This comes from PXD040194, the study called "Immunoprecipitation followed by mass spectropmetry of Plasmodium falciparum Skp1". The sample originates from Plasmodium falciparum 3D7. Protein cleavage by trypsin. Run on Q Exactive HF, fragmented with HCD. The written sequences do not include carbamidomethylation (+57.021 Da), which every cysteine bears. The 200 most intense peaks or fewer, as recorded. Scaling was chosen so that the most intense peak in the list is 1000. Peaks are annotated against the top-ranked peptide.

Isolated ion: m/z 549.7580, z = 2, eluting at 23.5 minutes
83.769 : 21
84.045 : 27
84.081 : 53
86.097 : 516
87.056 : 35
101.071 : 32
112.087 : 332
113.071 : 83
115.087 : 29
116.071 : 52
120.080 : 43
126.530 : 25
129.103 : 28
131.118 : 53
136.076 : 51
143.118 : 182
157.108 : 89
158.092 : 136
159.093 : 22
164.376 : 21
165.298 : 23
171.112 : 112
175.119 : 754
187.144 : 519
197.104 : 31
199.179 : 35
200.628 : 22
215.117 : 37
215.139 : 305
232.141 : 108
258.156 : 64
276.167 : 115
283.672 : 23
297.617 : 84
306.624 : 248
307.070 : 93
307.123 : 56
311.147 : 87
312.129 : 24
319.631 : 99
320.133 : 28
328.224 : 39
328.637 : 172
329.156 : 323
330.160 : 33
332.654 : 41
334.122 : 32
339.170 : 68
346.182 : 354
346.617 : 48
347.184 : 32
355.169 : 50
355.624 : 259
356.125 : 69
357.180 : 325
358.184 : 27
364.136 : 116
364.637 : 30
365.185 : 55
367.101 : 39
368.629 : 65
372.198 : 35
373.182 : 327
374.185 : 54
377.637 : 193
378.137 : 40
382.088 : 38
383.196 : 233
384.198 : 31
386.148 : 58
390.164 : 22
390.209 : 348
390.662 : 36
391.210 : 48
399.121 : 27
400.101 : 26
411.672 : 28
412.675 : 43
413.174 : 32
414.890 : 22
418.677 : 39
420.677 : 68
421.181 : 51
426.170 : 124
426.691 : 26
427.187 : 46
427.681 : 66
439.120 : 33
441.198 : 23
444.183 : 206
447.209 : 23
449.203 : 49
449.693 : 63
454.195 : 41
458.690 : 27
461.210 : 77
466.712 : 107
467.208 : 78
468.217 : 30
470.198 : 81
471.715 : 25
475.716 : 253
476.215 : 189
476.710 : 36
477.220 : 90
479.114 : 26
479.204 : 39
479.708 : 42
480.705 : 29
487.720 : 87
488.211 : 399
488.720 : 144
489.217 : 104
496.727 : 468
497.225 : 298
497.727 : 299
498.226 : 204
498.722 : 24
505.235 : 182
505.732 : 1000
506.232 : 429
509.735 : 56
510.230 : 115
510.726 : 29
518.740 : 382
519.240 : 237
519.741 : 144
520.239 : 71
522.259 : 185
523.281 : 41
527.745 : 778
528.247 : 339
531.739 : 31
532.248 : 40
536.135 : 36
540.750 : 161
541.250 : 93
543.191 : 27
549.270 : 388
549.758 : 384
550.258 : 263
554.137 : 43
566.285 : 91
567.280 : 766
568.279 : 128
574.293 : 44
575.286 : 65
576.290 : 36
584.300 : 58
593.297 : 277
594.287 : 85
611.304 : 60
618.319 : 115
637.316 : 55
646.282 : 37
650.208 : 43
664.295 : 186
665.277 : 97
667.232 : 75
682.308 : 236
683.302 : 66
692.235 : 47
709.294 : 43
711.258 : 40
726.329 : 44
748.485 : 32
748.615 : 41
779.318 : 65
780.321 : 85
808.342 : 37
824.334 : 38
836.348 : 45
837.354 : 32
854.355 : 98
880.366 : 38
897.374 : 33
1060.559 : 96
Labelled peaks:
- 175.119: y1
- 276.167: y2
- 390.209: y3
- 505.235: y4
- 618.319: y5
- 386.148: y6^2
- 215.139: b2
- 328.224: b3
- 157.108: y1-18
- 158.092: y1-17
- 258.156: y2-18
- 372.198: y3-18
- 373.182: y3-17
- 488.211: y4-17
- 377.637: y6-17^2
- 187.144: a2
- 540.750: precursor-18^2
- 549.758: precursor^2
- 86.097: immonium L/I
- 87.056: immonium N
- 112.087: immonium R-17
- 374.185: y3-17 isotope
- 378.137: y6-17^2 isotope
- 391.210: y3 isotope
- 489.217: y4-17 isotope
- 541.250: precursor-18^2 isotope
- 550.258: precursor^2 isotope
Likeliest peptide: TLLDIDNTR plus a calcium ion in place of two protons (+37.947 Da), site not determined [strong]
Precursor neutral mass: 1097.501 Da